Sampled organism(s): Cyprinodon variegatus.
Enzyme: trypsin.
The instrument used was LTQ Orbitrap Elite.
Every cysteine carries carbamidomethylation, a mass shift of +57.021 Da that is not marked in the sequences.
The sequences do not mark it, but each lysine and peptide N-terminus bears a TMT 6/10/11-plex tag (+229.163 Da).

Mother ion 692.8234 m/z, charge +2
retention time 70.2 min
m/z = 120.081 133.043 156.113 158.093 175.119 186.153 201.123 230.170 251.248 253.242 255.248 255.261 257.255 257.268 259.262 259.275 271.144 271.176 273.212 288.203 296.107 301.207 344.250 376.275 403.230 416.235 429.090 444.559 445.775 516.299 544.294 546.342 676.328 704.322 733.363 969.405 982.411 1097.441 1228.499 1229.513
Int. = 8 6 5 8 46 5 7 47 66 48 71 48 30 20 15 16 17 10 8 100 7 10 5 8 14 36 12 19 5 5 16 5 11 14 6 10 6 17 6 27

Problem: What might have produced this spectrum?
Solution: ADQCYDDIR [99%]

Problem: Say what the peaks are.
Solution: {"y1 +R": 175.12, "y2 +I": 288.20, "y3 +D": 403.23, "y7": 969.41, "b1 +A": 301.21, "b2 +D": 416.24, "b3 +Q": 544.29, "b4 +C": 704.32, "b6 +YD": 982.41, "b7 +D": 1097.44, "y1-NH3": 158.09, "y2-NH3": 271.18, "a1": 273.21, "a3": 516.30, "a4": 676.33, "immonium C(cam)": 133.04, "intact tag": 230.17}